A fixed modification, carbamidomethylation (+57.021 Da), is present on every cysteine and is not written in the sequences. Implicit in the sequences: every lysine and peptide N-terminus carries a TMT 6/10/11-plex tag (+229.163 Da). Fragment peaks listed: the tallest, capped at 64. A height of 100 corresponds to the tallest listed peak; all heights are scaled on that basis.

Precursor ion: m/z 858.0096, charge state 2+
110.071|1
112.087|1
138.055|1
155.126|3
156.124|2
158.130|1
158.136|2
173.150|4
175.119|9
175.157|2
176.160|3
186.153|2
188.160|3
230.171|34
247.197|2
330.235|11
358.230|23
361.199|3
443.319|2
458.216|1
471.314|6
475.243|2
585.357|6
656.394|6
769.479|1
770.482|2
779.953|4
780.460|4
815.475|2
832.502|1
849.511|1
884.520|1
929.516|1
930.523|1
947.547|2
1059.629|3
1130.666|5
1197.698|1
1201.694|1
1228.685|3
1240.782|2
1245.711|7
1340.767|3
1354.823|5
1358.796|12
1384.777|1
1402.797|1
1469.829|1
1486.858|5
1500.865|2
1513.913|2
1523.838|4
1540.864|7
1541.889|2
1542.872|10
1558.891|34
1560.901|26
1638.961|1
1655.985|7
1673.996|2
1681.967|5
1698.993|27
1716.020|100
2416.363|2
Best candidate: QLNALNKNWR
Reliability: 99%
Modified residues: only the fixed ones
Formula: C71[13C]8H129N21[15N]2O19
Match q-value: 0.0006
Fragment matches: 112.087 [immonium R-17] | 175.119 [y1] | 230.171 [tag ion] | 330.235 [a1] | 358.230 [b1] | 361.199 [y2] | 443.319 [a2] | 458.216 [y3-17] | 471.314 [b2] | 475.243 [y3] | 585.357 [b3] | 656.394 [b4] | 769.479 [b5] | 815.475 [y4-17] | 832.502 [y4] | 929.516 [y5-17] | 1059.629 [y6] | 1130.666 [y7] | 1240.782 [b7] | 1340.767 [y9-17] | 1354.823 [b8]

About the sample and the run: Biological source: Homo sapiens. Sample conditions: strain: iPSC line with NKX2-1 GFP and SFTPC tdTomato reporters; material: iPSC-derived alveolar epithelial type 2 cells; genotype: doxycycline-inducible KRAS G12D in AAVS1; extract: whole proteome; tmt mix: doxycycline vs vehicle. Digestion of the proteins employed trypsin. Which instrument? Q Exactive HF-X. Multiply charged fragments may be listed at their singly charged m/z, since the data were charge-deconvoluted.